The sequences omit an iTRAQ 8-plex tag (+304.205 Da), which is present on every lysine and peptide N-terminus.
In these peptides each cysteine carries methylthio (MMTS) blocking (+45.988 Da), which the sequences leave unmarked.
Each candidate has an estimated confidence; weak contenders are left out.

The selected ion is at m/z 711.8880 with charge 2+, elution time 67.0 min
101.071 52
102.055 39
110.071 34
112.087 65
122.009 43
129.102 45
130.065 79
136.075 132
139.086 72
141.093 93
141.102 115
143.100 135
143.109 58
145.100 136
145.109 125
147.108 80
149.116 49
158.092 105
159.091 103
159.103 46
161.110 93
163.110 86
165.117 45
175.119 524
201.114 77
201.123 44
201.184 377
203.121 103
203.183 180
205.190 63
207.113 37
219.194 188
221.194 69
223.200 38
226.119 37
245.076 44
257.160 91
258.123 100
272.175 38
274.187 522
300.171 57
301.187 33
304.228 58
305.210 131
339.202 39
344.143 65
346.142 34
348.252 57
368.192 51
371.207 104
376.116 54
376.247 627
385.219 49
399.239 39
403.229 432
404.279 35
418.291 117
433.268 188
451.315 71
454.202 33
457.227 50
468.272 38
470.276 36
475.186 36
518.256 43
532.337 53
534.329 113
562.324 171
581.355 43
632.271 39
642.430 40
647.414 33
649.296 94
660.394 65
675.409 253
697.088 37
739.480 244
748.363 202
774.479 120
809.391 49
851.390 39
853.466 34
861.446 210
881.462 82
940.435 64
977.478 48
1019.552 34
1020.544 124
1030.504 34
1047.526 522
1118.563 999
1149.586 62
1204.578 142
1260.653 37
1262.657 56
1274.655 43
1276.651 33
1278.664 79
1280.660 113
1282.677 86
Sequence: AWLVMDEVR (prob. 99%)
PTMs: only the fixed ones | Mass error: -2.1 ppm | Matched intensity: 46% | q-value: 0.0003 | Precursor neutral mass: 1421.761 Da | Residues whose order the peaks leave open: none
Labelled peaks: 175.119: y1 +R, 274.187: y2 +V, 403.229: y3 +E, 518.256: y4 +D, 649.296: y5 +M, 748.363: y6 +V, 861.446: y7 +L, 1047.526: y8 +W, 376.247: b1 +A, 562.324: b2 +W, 675.409: b3 +L, 774.479: b4 +V, 1020.544: b6 +MD, 1149.586: b7 +E, 158.092: y1-NH3, 257.160: y2-NH3, 385.219: y3-H2O, 632.271: y5-NH3, 1030.504: y8-NH3, 348.252: a1, 534.329: a2, 647.414: a3, 245.076: internal DE, 272.175: internal WL-CO, 300.171: internal WL, 344.143: internal DEV, 346.142: internal VMD, 376.116: internal MDE, 399.239: internal WLV, 475.186: internal VMDE, 102.055: imm(E), 112.087: imm(R-NH3), 159.091: imm(W), 305.210: whole tag

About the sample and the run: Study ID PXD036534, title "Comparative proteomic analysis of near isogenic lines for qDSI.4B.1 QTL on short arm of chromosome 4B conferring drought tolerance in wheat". Organism of origin: Triticum aestivum. Sample details: strain: near-isogenic line pair qDSI.4B.1-8; material: flag leaf; time: 7 days after anthesis; fraction: 8. The enzyme used for digestion was trypsin. The spectra were recorded on Q Exactive HF.